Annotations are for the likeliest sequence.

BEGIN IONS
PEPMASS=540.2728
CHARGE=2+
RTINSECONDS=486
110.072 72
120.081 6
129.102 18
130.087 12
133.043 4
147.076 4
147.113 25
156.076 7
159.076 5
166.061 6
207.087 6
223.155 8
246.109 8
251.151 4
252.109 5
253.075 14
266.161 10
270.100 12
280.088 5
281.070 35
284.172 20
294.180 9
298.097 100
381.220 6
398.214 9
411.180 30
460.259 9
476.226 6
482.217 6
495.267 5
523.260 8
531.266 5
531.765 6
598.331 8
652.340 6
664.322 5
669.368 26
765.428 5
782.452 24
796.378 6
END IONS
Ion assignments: 147.113 is y1 +K, 284.172 is y2 +H, 398.214 is y3 +N, 598.331 is y5 +TV, 669.368 is y6 +A, 782.452 is y7 +I, 460.259 is y8++ +H, 298.097 is b2 +C[Carbamidomethyl]H, 411.180 is b3 +I, 482.217 is b4 +A, 796.378 is b7 +TVN, 129.102 is y1-H2O, 130.087 is y1-NH3, 266.161 is y2-H2O, 652.340 is y6-NH3, 765.428 is y7-NH3, 280.088 is b2-H2O, 664.322 is b6-H2O, 133.043 is a1, 270.100 is a2, 531.266 is prec-H2O++, 531.765 is prec-NH3++, 223.155 is internal HI-CO, 251.151 is internal HI, 252.109 is internal NH, 110.072 is imm. H
Best candidate: C[Carbamidomethyl]HIATVNHK
Estimated probability: 0.99
Modifications: carbamidomethylation on C1 | Elemental formula: C45H74N16O13S | Monoisotopic mass: 1078.5342 Da | Bond coverage: 7 of 8 | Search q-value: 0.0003 | Precursor neutral mass: 1078.531 Da | Order taken from the database: T5-V6

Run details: The digesting enzyme was trypsin. The instrument was Q Exactive HF, and the fragmentation method was HCD.